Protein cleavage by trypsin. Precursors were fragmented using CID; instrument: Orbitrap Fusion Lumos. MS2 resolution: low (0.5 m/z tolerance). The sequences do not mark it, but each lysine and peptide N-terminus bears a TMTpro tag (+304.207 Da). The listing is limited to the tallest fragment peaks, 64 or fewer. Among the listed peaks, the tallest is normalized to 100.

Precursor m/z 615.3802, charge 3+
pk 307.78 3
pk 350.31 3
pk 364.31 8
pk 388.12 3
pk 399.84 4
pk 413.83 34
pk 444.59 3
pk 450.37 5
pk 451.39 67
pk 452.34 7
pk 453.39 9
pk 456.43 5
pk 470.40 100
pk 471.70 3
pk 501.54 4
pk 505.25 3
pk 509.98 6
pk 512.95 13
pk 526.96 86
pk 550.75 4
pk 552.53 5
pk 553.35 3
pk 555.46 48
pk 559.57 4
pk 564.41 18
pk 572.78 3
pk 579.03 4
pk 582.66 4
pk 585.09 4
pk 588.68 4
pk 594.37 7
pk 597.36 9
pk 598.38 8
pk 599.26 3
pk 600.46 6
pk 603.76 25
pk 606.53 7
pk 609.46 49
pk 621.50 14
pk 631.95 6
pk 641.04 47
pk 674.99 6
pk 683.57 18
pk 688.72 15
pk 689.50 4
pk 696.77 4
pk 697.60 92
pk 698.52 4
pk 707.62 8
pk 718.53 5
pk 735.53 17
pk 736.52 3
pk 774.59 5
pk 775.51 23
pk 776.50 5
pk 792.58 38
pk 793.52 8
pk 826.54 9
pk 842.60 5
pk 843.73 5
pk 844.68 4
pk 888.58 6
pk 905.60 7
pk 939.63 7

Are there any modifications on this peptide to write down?
No, there is none to report.

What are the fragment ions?
451.39 y(1); 564.41 y(2); 621.50 y(3); 735.53 y(4); 792.58 y(5); 905.60 y(6); 453.39 y(6)^2; 509.98 y(7)^2; 559.57 y(8)^2; 826.54 b(5); 413.83 b(5)^2; 939.63 b(6); 470.40 b(6)^2; 526.96 b(7)^2; 555.46 b(8)^2; 641.04 b(10)^2; 697.60 b(11)^2; 718.53 y(4)-17; 775.51 y(5)-17; 597.36 b(3)-17; 688.72 b(11)-18^2; 603.76 b(9)-18^2 or b(9)-17^2; 609.46 precursor-18^3; 452.34 y(1) isotope; 736.52 y(4) isotope; 776.50 y(5)-17 isotope; 793.52 y(5) isotope

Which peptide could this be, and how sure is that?
GHDIVLIGNGLK (99%)

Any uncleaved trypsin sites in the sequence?
Zero missed sites.